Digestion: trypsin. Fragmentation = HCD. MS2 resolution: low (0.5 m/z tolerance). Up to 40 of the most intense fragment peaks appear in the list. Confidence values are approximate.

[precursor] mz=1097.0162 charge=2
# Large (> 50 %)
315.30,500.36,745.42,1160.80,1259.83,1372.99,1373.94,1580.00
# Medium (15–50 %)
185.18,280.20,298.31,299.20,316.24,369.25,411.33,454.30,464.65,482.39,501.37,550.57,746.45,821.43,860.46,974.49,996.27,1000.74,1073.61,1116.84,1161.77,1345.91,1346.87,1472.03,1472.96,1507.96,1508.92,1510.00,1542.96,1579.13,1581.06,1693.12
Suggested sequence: FEMGDAAVLVSVNDGPNNTSR, highly likely
Share of listed intensity explained: 42%; From protein: YbjN domain-containing protein (DR_1245, Q9RUY5); Position in protein: 51-71; Protein's organism: Deinococcus radiodurans; Measured neutral mass: 2192.018 Da; Residues whose order the peaks leave open: F1-A6, G15-R21
Marked peaks:
ion	m/z
y7	745.42
y7+i	746.45
b8	821.43
y8	860.46
y9	974.49
y10	1073.61
y11	1160.80
y11+i	1161.77
y12	1259.83
y13	1372.99
y13+i	1373.94
y14	1472.03
y14+i	1472.96
y15	1542.96